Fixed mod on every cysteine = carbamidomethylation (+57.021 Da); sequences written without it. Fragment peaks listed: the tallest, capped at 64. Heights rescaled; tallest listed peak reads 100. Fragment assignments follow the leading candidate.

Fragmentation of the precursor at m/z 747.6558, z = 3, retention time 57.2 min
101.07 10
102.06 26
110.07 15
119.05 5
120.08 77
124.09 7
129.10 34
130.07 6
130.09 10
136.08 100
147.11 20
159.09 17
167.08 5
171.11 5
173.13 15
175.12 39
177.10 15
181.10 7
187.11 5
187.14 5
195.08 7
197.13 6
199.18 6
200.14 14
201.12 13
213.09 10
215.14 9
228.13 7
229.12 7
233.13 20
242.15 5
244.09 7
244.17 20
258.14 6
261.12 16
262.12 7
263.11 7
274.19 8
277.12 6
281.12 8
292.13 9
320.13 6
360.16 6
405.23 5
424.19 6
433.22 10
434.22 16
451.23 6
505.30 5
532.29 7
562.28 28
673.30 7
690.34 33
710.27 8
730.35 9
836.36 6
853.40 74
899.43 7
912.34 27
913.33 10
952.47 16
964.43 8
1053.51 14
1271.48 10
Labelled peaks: 175.12 [y1], 274.19 [y2], 434.22 [y3], 562.28 [y4], 690.34 [y5], 853.40 [y6], 952.47 [y7], 1053.51 [y8], 261.12 [b2], 424.19 [b3], 912.34 [b8], 673.30 [y5-NH3], 1271.48 [b11-H2O], 233.13 [a2], 173.13 [int. TV-CO], 201.12 [int. TV], 277.12 [int. FE], 292.13 [int. YQ], 101.07 [imm Q], 102.06 [imm E], 120.08 [imm F], 136.08 [imm Y]
Likeliest peptide: PYYGNDSDFETVYQQCVR (0.99)
Modifications: only the fixed ones; Molecular formula: C98H137N25O34S; Calculated mass: 2239.9480 Da; Intensity explained: 60%; Bonds covered: 11 of 17; Taxon: Homo sapiens; Observed mass: 2239.946 Da

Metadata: This sample is of Homo sapiens origin. The spectra were recorded with HCD fragmentation.